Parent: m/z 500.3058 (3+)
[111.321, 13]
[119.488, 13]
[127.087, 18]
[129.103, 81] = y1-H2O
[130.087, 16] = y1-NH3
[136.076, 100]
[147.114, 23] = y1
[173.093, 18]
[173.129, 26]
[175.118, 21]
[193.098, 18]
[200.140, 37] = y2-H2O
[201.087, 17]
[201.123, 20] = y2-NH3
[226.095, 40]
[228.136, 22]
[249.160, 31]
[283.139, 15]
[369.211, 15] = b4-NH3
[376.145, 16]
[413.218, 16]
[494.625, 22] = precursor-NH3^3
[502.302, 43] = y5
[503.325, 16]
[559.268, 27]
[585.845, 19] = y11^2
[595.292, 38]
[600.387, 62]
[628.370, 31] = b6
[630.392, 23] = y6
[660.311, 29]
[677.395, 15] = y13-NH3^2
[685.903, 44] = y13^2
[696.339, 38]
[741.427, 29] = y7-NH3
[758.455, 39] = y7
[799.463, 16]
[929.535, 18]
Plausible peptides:
* KSLGELIQKLNGAK [secure, 99%]
Modifications: none
Formula: C66H119N19O20
Precursor mass error: +5.1 ppm
Matched intensity: 42%
Protein: Triosephosphate isomerase (TPI1, A0A6J0UKQ9)
Species: Pogona vitticeps
Order not shown by the fragments: S2-L3, G4-L6, L10-A13

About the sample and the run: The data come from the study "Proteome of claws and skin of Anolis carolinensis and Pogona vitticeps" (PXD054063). The study covers Anolis carolinensis and Pogona vitticeps. The sample: material: back skin. Digestion of the proteins employed trypsin. Measured on Orbitrap Exploris 480 (HCD).